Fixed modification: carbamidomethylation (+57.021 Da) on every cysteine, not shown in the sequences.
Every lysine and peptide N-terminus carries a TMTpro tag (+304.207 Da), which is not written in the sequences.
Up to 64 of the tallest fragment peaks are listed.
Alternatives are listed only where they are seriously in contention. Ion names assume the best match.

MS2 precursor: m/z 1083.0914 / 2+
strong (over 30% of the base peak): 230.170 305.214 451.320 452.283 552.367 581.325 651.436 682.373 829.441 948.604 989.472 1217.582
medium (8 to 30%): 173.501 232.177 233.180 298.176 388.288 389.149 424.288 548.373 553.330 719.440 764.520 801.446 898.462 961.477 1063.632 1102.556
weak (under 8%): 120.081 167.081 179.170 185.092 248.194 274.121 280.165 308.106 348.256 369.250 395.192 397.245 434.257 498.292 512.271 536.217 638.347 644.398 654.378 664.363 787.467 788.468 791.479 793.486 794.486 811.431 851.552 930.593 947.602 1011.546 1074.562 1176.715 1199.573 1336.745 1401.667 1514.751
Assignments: 120.081: immonium F, 167.081: int PS-H2O, 185.092: int PS, 274.121: int CL, 280.165: int PSL-H2O, 298.176: int PSL, 305.214: cleaved tag, 308.106: int FC, 389.149: int CLD, 397.245: int PSLV, 424.288: a1, 451.320: y1, 452.283: b1, 498.292: int PSLVT, 536.217: int FCLD, 552.367: y2, 553.330: a2, 581.325: b2, 651.436: y3, 654.378: a3, 664.363: b3-H2O, 682.373: b3, 764.520: y4, 801.446: a4, 811.431: b4-H2O, 829.441: b4, 851.552: y5, 930.593: y6-H2O, 948.604: y6, 961.477: a5, 989.472: b5, 1063.632: y7, 1074.562: a6, 1102.556: b6, 1176.715: y8, 1199.573: b7-H2O, 1217.582: b7, 1336.745: y9, 1401.667: b9, 1514.751: b10
What it could be:
1) FETFCLDPSLVTK 99%
Theoretical neutral mass: 2164.1735 Da
Cleavages seen: 12 of 12
Order not fixed by the main ion series: none

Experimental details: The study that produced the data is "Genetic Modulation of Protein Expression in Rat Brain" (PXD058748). Organism(s): Rattus norvegicus. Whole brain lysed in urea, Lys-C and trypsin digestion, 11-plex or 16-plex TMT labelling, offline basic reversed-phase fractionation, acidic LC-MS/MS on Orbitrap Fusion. Conditions of this sample: material: whole brain. Protein digestion was performed with trypsin. Acquisition details: instrument Orbitrap Fusion, fragmentation HCD.